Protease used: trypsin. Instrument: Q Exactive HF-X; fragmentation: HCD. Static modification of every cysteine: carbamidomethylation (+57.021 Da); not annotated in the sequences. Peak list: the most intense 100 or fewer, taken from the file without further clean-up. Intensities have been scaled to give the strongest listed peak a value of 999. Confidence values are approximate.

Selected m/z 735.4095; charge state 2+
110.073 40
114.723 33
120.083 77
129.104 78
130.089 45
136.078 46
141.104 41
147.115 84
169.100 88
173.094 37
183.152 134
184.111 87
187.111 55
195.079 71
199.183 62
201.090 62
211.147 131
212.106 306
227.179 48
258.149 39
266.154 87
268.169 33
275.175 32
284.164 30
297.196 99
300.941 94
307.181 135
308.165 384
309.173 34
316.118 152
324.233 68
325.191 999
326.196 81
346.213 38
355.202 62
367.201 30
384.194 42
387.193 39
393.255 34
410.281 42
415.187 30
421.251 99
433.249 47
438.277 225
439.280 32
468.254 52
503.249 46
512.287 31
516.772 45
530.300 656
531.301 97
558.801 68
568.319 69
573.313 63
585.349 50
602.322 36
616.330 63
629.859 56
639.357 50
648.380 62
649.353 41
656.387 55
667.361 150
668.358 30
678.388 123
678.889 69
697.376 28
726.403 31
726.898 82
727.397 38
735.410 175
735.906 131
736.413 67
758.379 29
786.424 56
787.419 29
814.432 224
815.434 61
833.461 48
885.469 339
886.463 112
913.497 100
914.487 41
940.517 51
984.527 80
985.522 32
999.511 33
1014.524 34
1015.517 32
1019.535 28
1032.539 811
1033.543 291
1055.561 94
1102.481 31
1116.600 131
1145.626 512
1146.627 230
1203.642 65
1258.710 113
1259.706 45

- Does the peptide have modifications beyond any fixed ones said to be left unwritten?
  Modifications to report: none.

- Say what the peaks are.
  {"147.115": "y1+", "275.175": "y2+", "346.213": "y3+", "433.249": "y4+", "530.300": "y5+", "667.361": "y6+", "814.432": "y7+", "885.469": "y8+", "1032.539": "y9+", "516.772": "y9++", "1145.626": "y10+", "573.313": "y10++", "1258.710": "y11+", "629.859": "y11++", "678.388": "y12++", "212.106": "b2+", "325.191": "b3+", "438.277": "b4+", "585.349": "b5+", "656.387": "b6+", "940.517": "b8+", "129.104": "y1-H2O+", "130.089": "y1-NH3+", "258.149": "y2-NH3+", "512.287": "y5-H2O+", "649.353": "y6-H2O+", "1014.524": "y9-H2O+", "195.079": "b2-NH3+", "307.181": "b3-H2O+", "308.165": "b3-NH3+", "421.251": "b4-NH3+", "568.319": "b5-NH3+", "639.357": "b6-NH3+", "786.424": "b7-NH3+", "184.111": "a2+", "297.196": "a3+", "410.281": "a4+", "726.403": "prec-H2O++", "726.898": "prec-NH3++", "735.410": "prec++", "183.152": "int(PI-CO)", "199.183": "int(II-CO)", "211.147": "int(PI)", "227.179": "int(II)", "324.233": "int(PII)", "384.194": "int(PSAQ)", "503.249": "int(FAFH)", "110.073": "imm H", "120.083": "imm F", "326.196": "b3+ M+1", "439.280": "b4+ M+1", "531.301": "y5+ M+1", "678.889": "y12++ M+1", "727.397": "prec-NH3++ M+1", "735.906": "prec++ M+1", "736.413": "prec++ M+2", "815.434": "y7+ M+1", "1033.543": "y9+ M+1", "1146.627": "y10+ M+1", "1259.706": "y11+ M+1"}

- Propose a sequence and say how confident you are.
  NPIIFAFHPSAQK (99%)
Likely also present: APVSPWGQPALGYK, 2+, precursor 735.90. Ions: b2+ 169.100, b3+ 268.169, b4+ 355.202, y3+ 367.201, y6+ 648.380, y8+ 833.461, y10+ 1116.600